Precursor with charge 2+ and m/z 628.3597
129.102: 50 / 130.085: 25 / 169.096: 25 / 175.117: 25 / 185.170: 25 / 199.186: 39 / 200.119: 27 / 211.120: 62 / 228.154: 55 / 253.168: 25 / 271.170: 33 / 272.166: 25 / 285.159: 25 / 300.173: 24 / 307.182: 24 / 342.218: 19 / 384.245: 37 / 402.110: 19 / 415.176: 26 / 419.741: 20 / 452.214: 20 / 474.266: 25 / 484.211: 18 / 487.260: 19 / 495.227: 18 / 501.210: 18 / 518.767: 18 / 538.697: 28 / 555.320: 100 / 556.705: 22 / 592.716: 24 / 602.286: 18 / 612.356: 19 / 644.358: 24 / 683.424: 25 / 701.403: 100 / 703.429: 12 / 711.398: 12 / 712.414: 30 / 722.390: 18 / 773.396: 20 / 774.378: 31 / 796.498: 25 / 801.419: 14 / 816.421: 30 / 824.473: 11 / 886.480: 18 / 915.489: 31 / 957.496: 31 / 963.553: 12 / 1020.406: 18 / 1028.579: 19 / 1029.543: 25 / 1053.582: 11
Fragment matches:
mz,ion
555.320,b5
701.403,y7
211.120,b2-NH3
915.489,y9
816.421,y8
612.356,b6
1028.579,y10
Sequence: ARLVDGVLRAEG (90%)
Molecular formula: C53H94N18O17; Monoisotopic mass: 1254.7044 Da; Precursor mass error: +0.3 ppm; Explained intensity: 24%; Cleavages seen: 5 of 11; Protein match: 3-oxoacyl-(Acyl-carrier-protein) synthase (Cgl2495, Q8NMS0); Protein's organism: Corynebacterium glutamicum; Observed mass: 1254.705 Da

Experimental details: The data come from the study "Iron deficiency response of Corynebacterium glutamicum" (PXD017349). The analysed material came from Corynebacterium glutamicum ATCC 13032. Experimental condition: strain: ATCC 13032; genotype: wild type; material: cells; medium: glucose minimal medium; time: late exponential phase; treatment: regular iron; dose: 36 µM iron. The peptides come from proteins digested with trypsin. The instrument used was TripleTOF 6600.